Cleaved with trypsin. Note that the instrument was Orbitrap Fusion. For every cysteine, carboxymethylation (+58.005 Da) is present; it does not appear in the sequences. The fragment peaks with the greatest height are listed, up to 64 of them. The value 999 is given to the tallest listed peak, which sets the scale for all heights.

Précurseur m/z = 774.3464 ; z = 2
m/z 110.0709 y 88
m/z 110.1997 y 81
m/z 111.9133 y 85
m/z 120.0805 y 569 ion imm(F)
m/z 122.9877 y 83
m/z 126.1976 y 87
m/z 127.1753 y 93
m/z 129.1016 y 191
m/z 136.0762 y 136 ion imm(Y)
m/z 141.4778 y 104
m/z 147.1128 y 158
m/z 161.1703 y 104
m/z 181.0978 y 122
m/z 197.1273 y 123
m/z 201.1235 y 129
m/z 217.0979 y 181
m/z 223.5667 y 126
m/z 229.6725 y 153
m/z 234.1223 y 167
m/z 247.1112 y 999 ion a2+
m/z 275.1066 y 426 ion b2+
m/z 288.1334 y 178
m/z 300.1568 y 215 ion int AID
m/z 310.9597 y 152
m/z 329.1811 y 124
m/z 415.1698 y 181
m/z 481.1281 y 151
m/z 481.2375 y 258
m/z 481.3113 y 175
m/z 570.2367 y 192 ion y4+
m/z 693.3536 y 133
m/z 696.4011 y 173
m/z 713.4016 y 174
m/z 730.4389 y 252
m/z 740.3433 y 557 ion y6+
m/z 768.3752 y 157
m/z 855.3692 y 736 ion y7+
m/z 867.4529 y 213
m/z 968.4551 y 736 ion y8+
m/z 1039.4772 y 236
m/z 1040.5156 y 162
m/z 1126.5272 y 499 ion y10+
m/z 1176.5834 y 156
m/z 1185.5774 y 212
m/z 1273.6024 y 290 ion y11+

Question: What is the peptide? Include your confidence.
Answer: CIFSAIDAVYCAR
Match confidence: 0.99
Competing matches: none